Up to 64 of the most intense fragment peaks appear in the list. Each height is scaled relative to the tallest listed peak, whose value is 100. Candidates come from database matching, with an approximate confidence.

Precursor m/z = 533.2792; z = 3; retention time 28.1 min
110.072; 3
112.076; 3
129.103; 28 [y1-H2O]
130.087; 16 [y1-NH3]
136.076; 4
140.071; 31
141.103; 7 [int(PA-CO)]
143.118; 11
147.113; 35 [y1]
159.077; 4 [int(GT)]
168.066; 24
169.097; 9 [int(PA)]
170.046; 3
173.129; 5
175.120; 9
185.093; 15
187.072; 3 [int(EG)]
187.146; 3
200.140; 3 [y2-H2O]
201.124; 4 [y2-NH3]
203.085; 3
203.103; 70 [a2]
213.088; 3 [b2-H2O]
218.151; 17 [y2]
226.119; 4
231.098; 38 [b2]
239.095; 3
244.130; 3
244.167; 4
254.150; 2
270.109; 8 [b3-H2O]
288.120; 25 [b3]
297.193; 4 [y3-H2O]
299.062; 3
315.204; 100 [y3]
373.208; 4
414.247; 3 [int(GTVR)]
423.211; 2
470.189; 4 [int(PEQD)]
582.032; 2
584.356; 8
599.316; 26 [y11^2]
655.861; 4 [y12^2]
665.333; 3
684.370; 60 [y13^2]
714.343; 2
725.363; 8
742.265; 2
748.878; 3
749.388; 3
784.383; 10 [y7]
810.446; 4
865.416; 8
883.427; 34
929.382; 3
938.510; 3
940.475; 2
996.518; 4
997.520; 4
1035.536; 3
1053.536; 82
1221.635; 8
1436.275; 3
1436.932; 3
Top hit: TEGLGTVRPEQDPAK, 99%
Elemental formula: C67H112N20O25 | Monoisotopic mass: 1596.8107 Da | Precursor error: +3.1 ppm | From protein: Ciliated left-right organizer ZP-N domains-containing protein (CIROZ, Q8N9H9) | Protein positions: 541-555 | Species: Homo sapiens | Residues the ladder does not order: T1-E2, G5-R8, P9-D12

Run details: Taxon: Homo sapiens. These are HCD spectra.